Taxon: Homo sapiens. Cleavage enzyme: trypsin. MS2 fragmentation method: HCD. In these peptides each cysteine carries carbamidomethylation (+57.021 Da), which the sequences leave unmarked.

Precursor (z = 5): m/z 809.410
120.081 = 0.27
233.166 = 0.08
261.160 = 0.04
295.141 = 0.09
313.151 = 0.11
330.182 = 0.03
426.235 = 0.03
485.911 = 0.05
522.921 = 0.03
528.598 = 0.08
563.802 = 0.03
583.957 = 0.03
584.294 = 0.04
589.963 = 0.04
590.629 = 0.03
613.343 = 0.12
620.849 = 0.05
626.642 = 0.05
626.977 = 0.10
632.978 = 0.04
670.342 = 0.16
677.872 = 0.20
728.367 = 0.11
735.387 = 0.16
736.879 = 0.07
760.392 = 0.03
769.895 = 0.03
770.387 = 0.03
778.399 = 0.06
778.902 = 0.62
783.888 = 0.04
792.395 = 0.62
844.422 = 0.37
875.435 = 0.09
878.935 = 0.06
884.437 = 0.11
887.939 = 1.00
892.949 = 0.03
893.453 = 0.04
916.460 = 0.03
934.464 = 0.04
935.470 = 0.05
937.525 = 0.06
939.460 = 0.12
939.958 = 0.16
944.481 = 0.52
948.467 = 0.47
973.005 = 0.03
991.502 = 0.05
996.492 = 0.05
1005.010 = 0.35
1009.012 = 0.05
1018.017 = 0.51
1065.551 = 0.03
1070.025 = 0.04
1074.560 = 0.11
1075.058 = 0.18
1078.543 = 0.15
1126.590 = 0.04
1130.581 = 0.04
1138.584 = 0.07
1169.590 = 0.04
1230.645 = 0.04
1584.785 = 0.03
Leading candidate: M[Oxidation]QMHSLRLLSQNQPSQIFLSMSDNFRPVQPLNNR, 45%; alternatively MQM[Oxidation]HSLRLLSQNQPSQIFLSMSDNFRPVQPLNNR, 40%
Localization is not certain.
Measured neutral mass: 4042.014 Da
What each peak is (best match): 887.939 = y15²⁺; 792.395 = b13²⁺; 778.902 = y13²⁺; 944.481 = y16²⁺; 1018.017 = y17²⁺; 948.467 = b16²⁺; 844.422 = y14²⁺; 1005.010 = b17²⁺; 120.081 = F immonium; 677.872 = y11²⁺; 1075.058 = y18²⁺ isotope; 735.387 = y12²⁺; 670.342 = b17³⁺; 939.958 = b16-NH3²⁺; 1078.543 = b18²⁺; 939.460 = b16-H2O²⁺; 613.343 = y5; 728.367 = b12²⁺; 313.151 = int QPS; 1074.560 = y18²⁺; 884.437 = b15²⁺; 295.141 = int QPS-H2O; 875.435 = b15-H2O²⁺; 233.166 = int IF-CO; 528.598 = b13³⁺; 1138.584 = y19²⁺; 937.525 = y8; 878.935 = y15-H2O²⁺; 935.470 = y16-H2O²⁺; 485.911 = b12³⁺; 1009.012 = y17-H2O²⁺; 620.849 = y10²⁺; 1126.590 = b9; 783.888 = b13-NH3²⁺; 261.160 = int IF; 1070.025 = b18-NH3²⁺; 1169.590 = b20-H2O²⁺; 589.963 = b15³⁺; 770.387 = y13-NH3²⁺; 563.802 = b9²⁺; 1065.551 = y18-H2O²⁺; 769.895 = y13-H2O²⁺; 426.235 = int PSQI